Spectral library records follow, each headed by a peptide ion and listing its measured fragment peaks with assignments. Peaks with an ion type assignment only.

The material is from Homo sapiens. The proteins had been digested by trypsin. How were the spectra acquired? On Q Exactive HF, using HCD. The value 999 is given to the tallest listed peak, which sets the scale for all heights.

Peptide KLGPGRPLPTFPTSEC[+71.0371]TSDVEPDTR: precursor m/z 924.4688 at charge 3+
276.17 | 999 <y(2)>
488.25 | 502 <y(4)>
582.85 | 232 <b(11)^2+>
617.29 | 272 <y(5)>
716.36 | 334 <y(6)>
789.93 | 171 <b(15)^2+>
804.34 | 345 <y(14)^2+>
819.52 | 182 <b(8)>
831.39 | 251 <y(7)>
918.42 | 630 <y(8)>
918.79 | 200 <prec-NH3^3+>
1019.47 | 569 <y(9)>
1164.69 | 695 <b(11)>
1193.51 | 522 <y(10)>
1248.61 | 185 <b(23)^2+>
1265.60 | 383 <y(23)^2+>
1409.59 | 274 <y(12)>
1510.65 | 225 <y(13)>
1607.69 | 382 <y(14)>
Match confidence: high